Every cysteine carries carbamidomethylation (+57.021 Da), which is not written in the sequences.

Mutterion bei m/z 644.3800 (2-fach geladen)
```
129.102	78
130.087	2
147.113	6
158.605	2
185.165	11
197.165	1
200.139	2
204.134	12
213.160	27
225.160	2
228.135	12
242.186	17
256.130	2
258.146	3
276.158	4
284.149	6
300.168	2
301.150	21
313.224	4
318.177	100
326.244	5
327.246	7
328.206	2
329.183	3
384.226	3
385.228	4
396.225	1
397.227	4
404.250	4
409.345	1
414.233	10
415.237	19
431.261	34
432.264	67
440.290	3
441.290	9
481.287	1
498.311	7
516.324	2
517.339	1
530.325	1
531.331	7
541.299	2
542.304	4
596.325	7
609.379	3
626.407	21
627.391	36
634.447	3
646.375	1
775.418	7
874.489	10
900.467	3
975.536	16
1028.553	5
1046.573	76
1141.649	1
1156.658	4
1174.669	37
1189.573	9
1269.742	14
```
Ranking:
1. IKATVEELKEK (prob. 99%)
Monoisotopic mass: 1286.7446 Da
Precursor error: +0.7 ppm
Cleavages seen: 10 of 10
From protein: Luc7-like protein 3 (LUC7L3, O95232)
Location: 223-233
Taxon: Homo sapiens
Precursor neutral mass: 1286.745 Da
What each peak is: 129.102 -> y(1)-H2O, 130.087 -> y(1)-NH3, 147.113 -> y(1), 225.160 -> b(2)-NH3, 242.186 -> b(2), 258.146 -> y(2)-H2O, 276.158 -> y(2), 313.224 -> b(3), 404.250 -> y(3), 517.339 -> y(4), 646.375 -> y(5), 775.418 -> y(6), 874.489 -> y(7), 975.536 -> y(8), 1028.553 -> y(9)-H2O, 1046.573 -> y(9), 1141.649 -> b(10), 1156.658 -> y(10)-H2O, 1174.669 -> y(10)

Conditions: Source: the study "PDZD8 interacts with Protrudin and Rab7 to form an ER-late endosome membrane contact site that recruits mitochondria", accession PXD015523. Source organism: Homo sapiens. Experimental condition: strain: HCT116; material: cells; treatment: DSP crosslinking; extract: immunoprecipitation, on-bead tryptic digest. The protease used was trypsin. The mass spectrometer used for acquisition was Q Exactive Plus. The peak lists were processed by MaxQuant, which moves fragments of known charge to their 1+ m/z.